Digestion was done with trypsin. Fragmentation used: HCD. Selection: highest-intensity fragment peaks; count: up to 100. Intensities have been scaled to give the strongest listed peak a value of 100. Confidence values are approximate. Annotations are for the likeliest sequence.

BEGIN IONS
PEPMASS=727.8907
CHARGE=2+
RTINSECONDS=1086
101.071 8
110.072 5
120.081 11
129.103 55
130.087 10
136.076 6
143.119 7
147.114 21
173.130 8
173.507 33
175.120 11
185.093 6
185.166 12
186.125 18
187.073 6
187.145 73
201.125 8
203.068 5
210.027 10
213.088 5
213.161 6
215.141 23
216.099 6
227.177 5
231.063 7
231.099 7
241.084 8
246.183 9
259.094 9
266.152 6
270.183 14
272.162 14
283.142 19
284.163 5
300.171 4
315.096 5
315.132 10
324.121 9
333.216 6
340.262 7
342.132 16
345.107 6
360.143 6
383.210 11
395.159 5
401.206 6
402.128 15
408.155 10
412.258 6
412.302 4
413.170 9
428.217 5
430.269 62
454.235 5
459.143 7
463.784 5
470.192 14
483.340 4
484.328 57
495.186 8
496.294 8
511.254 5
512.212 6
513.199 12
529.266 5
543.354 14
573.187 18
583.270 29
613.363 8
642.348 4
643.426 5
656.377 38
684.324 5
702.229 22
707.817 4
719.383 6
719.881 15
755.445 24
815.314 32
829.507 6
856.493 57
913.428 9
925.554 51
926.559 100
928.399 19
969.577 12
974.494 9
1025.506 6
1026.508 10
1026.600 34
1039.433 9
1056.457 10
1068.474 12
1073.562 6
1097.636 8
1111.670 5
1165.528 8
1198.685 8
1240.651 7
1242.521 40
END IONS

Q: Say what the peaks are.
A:
mz,ion
129.103,y1-H2O
130.087,y1-NH3
147.114,y1
203.068,a2
231.063,b2
246.183,y2
333.216,y3
345.107,b3
402.128,b4
412.258,y4-H2O
430.269,y4
512.212,b5-H2O
513.199,b5-NH3
543.354,y5
719.383,prec-NH3²⁺
925.554,y8
1025.506,b9

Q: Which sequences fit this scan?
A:
1. DDNGKPWVLPSVK (prob. 99%)

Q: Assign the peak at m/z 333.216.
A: It is y3 at m/z 333.216: the last 3 residues (SVK), charge 1+.

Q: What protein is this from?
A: Aspartate aminotransferase, cytoplasmic (AAT2, P23542), residues 42 to 54.

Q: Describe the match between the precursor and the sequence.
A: Calc. m/z 727.8855, error +7.1 ppm.